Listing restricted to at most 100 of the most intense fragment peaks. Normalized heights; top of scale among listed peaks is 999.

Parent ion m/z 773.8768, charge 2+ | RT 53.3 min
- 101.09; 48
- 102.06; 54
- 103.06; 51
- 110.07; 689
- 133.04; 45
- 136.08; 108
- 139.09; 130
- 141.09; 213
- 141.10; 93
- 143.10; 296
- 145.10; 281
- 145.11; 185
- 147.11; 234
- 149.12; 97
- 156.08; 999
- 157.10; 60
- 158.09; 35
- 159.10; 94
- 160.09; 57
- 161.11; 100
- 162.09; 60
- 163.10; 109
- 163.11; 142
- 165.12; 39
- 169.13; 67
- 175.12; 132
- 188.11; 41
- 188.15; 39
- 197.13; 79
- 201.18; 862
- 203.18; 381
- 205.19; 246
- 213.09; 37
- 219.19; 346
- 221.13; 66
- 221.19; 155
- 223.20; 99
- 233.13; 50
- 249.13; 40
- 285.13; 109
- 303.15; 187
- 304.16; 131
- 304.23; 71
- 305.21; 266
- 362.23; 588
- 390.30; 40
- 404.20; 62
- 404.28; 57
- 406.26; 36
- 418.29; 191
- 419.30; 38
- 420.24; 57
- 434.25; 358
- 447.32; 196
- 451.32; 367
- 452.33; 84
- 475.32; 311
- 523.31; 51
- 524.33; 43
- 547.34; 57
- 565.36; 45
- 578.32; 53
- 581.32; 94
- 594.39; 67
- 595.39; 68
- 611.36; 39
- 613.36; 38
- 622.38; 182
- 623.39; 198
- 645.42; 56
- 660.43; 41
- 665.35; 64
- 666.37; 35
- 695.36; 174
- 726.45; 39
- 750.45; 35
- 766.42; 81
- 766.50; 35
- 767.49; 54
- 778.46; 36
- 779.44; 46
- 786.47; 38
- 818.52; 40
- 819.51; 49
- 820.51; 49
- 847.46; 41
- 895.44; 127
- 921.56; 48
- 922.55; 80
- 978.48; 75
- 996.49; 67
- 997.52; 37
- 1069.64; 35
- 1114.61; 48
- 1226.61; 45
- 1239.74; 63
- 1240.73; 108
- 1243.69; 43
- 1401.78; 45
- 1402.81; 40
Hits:
#1 [+304.2054]-EFNAETFTFH, probability 99%
Elemental formula: C65[13C]7H99N16[15N]O21 | Error: -1.0 ppm | Bonds covered: 7 of 9 | Protein: Albumin (ALB, P02768) | Residues: 525-534 | Species: Homo sapiens | Precursor neutral mass: 1545.739 Da | Cleavage: one end was not made by the enzyme | Order not shown by the fragments: A4-E5, F7-T8
Labelled peaks: 102.06 = immonium E, 110.07 = immonium H, 156.08 = y1+, 285.13 = y2-H2O+, 303.15 = y2+, 305.21 = tag ion, 434.25 = b1+, 581.32 = b2+, 695.36 = b3+, 895.44 = b5+, 978.48 = b6-H2O+, 996.49 = b6+

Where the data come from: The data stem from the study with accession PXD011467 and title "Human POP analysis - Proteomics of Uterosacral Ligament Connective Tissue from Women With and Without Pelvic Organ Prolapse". The sample is from Homo sapiens. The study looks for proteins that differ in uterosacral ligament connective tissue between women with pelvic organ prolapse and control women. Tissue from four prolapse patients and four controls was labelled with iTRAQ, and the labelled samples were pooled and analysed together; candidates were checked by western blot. Sample details: material: uterosacral ligament connective tissue. Proteins were proteolysed with trypsin. Spectrometer: Q Exactive.